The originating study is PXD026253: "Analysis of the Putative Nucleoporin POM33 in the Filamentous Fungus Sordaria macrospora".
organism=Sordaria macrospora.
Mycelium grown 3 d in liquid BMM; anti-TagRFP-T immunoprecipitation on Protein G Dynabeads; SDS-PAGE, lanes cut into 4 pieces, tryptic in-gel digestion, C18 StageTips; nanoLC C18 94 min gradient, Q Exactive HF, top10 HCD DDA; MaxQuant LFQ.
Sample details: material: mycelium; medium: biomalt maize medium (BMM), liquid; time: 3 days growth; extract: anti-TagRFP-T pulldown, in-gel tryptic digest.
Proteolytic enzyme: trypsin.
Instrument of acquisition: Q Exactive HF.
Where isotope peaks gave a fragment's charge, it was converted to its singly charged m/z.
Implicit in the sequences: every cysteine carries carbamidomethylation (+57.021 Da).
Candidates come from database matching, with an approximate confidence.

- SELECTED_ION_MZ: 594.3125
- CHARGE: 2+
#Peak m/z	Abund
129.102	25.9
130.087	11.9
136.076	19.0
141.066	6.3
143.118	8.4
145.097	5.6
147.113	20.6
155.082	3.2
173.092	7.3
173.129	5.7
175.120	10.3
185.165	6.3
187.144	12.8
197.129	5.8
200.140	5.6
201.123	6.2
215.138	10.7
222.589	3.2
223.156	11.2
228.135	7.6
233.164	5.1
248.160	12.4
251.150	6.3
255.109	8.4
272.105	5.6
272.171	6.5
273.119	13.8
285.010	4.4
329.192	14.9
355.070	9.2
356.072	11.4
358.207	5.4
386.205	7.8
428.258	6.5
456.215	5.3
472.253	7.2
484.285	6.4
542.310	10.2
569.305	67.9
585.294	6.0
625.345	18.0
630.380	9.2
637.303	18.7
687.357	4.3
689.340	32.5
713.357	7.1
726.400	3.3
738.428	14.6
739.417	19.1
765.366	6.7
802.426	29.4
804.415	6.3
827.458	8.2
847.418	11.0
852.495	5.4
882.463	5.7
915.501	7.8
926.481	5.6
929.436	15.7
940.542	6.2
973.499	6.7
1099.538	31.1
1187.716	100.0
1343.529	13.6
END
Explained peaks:
141.07 → b(2)-H2O
255.11 → b(3)-H2O
272.17 → y(2)
273.12 → b(3)
329.19 → y(3)
358.21 → a(4)
386.21 → b(4)
428.26 → y(4)
542.31 → y(5)
689.34 → y(6)
738.43 → y(7)-CH4SO
802.43 → y(7)
915.50 → y(8)
Matches:
1. GTNLLM[+15.9949]NVGRP: secure
PTMs: oxidation on M6
Elemental formula: C49H86N16O16S
Theoretical neutral mass: 1186.6128 Da
Error: -2.0 ppm
Share of listed intensity explained: 21%
Bond coverage: 7 of 10
Protein's organism: Sordaria macrospora
Observed mass: 1186.610 Da